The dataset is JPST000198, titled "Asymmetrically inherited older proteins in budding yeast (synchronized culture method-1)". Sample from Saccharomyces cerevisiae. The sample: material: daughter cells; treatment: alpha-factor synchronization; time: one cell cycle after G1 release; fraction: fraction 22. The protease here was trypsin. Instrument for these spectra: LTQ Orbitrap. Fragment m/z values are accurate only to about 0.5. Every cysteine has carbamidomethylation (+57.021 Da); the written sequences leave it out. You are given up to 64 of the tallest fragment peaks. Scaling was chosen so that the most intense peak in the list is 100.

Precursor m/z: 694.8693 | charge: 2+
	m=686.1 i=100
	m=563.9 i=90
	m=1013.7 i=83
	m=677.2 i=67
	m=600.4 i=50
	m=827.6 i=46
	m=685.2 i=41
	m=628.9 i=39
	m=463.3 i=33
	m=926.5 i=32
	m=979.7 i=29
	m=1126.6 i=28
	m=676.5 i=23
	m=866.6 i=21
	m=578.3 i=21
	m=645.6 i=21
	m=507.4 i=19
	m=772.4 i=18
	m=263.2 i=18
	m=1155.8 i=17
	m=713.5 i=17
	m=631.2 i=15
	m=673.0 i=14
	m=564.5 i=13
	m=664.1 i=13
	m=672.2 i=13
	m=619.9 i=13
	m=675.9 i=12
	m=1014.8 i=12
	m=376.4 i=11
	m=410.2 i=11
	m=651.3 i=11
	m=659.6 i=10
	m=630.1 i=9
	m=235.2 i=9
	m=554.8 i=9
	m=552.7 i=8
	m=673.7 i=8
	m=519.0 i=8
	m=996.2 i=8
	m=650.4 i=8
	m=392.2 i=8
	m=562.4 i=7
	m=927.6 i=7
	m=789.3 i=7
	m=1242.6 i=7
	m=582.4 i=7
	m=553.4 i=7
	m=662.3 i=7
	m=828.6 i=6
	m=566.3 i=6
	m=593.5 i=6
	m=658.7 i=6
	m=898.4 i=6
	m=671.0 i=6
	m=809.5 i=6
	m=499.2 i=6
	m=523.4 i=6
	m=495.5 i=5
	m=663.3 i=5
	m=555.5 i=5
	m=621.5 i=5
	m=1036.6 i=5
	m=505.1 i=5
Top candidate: VYIWNIHSTQK, probability 0.99
PTMs: none | Chemical formula: C65H97N17O17 | Precursor mass error: -0.6 ppm | Explained intensity: 55% | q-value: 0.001 | Protein: Nucleoporin NUP133 (NUP133, P36161) | Location: 105-115 | Organism: Saccharomyces cerevisiae | Stretches of unproven order: I3-W4, S8-Q10
Fragment annotation:
mz,ion
235.2,a2
263.2,b2
376.4,y3 or b3
463.3,y4
507.4,y8++ or b8++
562.4,b4
563.9,y9++
582.4,y5-H2O
600.4,y5
645.6,y10++
676.5,b5
686.1,precursor-H2O++
713.5,y6
772.4,b6-NH3
809.5,y7-H2O
827.6,y7
828.6,y7 iso1
926.5,b7
927.6,b7 iso1
1013.7,y8 or b8
1126.6,y9
1242.6,b10